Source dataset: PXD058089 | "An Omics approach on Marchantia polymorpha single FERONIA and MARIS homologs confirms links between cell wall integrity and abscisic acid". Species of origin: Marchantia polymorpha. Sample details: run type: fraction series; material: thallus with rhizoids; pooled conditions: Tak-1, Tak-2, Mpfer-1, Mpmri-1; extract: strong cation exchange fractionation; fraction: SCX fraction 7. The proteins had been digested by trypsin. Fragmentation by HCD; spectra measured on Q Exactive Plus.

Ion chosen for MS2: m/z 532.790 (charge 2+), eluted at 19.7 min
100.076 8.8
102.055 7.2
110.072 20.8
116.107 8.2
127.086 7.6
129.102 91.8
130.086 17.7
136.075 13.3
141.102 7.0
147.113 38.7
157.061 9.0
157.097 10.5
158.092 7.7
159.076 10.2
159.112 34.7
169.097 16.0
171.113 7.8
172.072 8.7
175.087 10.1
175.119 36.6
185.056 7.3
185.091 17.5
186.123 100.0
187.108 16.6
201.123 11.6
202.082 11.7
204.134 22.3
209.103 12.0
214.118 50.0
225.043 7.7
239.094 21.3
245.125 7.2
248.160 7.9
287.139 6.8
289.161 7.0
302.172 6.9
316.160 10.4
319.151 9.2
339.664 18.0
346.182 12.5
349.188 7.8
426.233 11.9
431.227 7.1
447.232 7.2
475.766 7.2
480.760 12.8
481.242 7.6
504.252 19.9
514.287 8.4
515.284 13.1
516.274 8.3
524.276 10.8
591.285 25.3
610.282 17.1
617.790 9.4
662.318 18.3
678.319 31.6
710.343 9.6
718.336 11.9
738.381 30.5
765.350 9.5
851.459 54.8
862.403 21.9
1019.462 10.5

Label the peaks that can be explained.
102.055 immonium E, 129.102 y1-H2O, 130.086 y1-NH3, 136.075 immonium Y, 147.113 y1, 186.123 a2, 187.108 y2-NH3, 204.134 y2, 214.118 b2, 349.188 y3-H2O, 426.233 y7 2+, 431.227 b7 2+, 475.766 y8 2+, 481.242 y4, 524.276 precursor-NH3 2+, 610.282 y5, 738.381 y6, 851.459 y7

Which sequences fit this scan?
1. NVIKENYGK, probability 0.99

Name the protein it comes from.
Farnesyl diphosphate synthase (Mp_3g22530, A0AAF6B3M8), residues 345 to 353; it is shared, with other genes numbering 1.